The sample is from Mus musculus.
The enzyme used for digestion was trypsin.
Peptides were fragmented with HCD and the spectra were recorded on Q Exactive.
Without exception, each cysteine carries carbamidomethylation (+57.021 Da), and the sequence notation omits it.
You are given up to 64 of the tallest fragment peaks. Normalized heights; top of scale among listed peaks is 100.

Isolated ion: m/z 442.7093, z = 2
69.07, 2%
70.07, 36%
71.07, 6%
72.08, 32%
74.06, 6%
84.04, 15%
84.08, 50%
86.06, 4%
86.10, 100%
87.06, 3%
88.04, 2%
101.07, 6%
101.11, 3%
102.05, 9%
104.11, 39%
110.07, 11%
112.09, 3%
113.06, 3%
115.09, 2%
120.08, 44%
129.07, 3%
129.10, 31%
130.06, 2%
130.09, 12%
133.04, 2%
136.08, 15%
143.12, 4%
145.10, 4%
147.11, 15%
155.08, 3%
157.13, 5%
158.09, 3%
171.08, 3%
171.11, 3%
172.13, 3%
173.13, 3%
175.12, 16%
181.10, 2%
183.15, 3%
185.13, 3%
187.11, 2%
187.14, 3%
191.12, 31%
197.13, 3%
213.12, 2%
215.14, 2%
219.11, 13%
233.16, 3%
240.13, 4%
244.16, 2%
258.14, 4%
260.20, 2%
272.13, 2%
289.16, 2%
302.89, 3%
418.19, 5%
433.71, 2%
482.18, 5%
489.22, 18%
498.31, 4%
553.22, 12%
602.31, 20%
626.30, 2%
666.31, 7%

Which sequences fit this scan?
1. AFLACM(ox)R, 0.95

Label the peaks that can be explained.
86.10 imm. L/I | 112.09 imm. R-NH3 | 120.08 imm. F | 133.04 imm. C(cam) | 158.09 y1-NH3 | 175.12 y1 | 191.12 a2 | 219.11 b2 | 418.19 y3-CH4SO | 482.18 y3 | 489.22 y4-CH4SO | 553.22 y4 | 602.31 y5-CH4SO | 666.31 y5

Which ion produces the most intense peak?
You are looking at imm. L/I at m/z 86.10, which corresponds to the immonium ion of leucine or isoleucine.

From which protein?
Constitutive coactivator of PPAR-gamma-like protein 1 (FAM120A, Q6A0A9), residues 688 to 694.

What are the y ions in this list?
y1, y3, y4 and y5.

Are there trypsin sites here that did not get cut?
Count: 0.